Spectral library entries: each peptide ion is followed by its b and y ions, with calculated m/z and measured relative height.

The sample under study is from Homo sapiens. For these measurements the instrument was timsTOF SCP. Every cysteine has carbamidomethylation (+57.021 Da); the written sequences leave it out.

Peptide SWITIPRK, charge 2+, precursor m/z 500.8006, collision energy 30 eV
274.119	46	b2
387.203	44	b3
400.267	62	y3
488.250	26	b4
513.351	23	y4
614.398	73	y5
727.482	100	y6

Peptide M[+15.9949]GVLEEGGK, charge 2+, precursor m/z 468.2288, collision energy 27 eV
205.064	35	b2
261.156	31	y3
304.133	84	b3
390.198	35	y4
417.217	43	b4
519.241	65	y5
632.325	100	y6
731.393	28	y7
788.415	32	y8
789.345	4	b8

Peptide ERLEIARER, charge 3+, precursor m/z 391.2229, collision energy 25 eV
286.151	55	b2
304.162	41	y2
322.696	96	y5++
387.217	100	y6++
399.235	39	b3
443.759	91	y7++
499.275	71	b8++
528.278	75	b4
531.300	71	y4
641.362	50	b5
712.399	85	b6

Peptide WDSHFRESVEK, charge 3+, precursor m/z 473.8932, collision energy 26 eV
375.224	29	y3
415.191	43	b6++
447.738	52	y7++
462.256	30	y4
516.267	37	y8++
523.228	58	b8++
559.783	75	y9++
572.762	51	b9++
591.298	27	y5
617.297	100	y10++
637.283	33	b10++
673.273	29	b5
747.400	36	y6
829.374	16	b6
894.468	17	y7
958.417	14	b7
1144.517	14	b9

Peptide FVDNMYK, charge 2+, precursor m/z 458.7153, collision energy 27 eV
310.176	82	y2
362.171	82	b3
441.217	67	y3
555.260	51	y4
670.286	100	y5
769.355	64	y6

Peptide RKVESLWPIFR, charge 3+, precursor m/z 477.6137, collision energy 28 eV
322.187	60	y2
384.272	46	b3
435.271	47	y3
450.259	46	b7++
532.324	100	y4
600.346	42	b5
713.430	37	b6
918.520	29	y7

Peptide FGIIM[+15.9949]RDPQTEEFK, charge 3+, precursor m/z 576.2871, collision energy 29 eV
294.181	58	y2
318.181	45	b3
423.224	43	y3
425.218	52	b7++
439.716	40	y7++
473.744	43	b8++
497.230	26	y8++
537.774	49	b9++
552.266	34	y4
575.280	47	y9++
648.798	66	y10++
653.314	31	y5
705.340	100	y11++
717.340	40	b12++
761.882	42	y12++
781.373	37	y6
790.393	36	y13++
790.874	61	b13++
849.429	21	b7
878.425	39	y7

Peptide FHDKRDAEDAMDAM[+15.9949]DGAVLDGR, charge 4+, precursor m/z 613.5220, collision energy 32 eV
347.167	46	y3
460.251	100	y4
559.320	57	y5
593.268	80	b10++
630.357	31	y6
658.788	70	b11++
669.295	42	y13++
687.378	43	y7
716.302	64	b12++
751.820	56	b13++
802.405	66	y8
825.338	70	b14++
826.848	47	y16++
911.362	90	b16++
946.881	89	b17++
962.412	89	y18++

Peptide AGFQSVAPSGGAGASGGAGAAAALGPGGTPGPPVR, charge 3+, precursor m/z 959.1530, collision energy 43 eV
404.193	76	b4
467.759	100	y10++
491.225	78	b5
525.314	58	y5
590.293	84	b6
622.367	68	y6
661.330	83	b7
723.415	39	y7
780.436	61	y8
815.937	84	y20++
837.458	73	y9
934.510	50	y10
991.532	53	y11
1030.495	40	b12
1104.616	37	y12
1175.653	48	y13